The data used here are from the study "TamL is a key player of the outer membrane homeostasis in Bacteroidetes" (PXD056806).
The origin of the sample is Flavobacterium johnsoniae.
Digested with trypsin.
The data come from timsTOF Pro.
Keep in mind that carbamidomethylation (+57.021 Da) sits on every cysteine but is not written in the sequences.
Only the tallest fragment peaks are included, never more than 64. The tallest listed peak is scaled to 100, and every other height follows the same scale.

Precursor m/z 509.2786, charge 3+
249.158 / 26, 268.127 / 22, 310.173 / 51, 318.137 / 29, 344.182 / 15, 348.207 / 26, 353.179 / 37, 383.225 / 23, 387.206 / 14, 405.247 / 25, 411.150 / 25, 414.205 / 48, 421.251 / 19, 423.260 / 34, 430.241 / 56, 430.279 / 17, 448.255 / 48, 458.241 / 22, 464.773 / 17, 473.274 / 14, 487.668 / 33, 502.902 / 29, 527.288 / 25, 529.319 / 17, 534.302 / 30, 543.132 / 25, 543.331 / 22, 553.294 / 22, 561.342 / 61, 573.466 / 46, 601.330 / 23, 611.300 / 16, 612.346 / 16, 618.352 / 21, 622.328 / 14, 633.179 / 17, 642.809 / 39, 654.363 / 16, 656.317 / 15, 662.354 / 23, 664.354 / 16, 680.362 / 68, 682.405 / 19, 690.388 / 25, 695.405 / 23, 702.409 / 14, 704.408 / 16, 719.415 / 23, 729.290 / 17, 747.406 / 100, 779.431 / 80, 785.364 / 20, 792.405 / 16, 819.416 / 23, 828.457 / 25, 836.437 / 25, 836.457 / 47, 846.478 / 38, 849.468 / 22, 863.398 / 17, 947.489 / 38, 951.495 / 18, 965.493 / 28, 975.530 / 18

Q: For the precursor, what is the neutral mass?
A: 1524.814 Da, the result of (m/z minus 1.00728) times 3.

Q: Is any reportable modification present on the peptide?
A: No.

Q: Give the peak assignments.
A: 310.17 y2 | 344.18 internal TLE | 423.26 y3 | 430.24 b4-H2O | 448.26 b4 | 534.30 y4-NH3 | 543.33 b5-H2O | 561.34 b5 | 662.35 y5-H2O | 680.36 y5 | 690.39 b6 | 719.42 a7 | 747.41 b7 | 779.43 y6 | 819.42 y7-NH3 | 828.46 b8-H2O | 836.46 y7 | 846.48 b8 | 947.49 y8-H2O | 965.49 y8 | 975.53 b9

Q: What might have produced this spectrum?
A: KAFTLEGVEQIYK (prob. 0.99)

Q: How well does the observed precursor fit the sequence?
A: A theoretical m/z of 509.2802 puts the error at -3.2 ppm.

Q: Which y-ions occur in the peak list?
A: y2, y3, y5, y6, y7 and y8.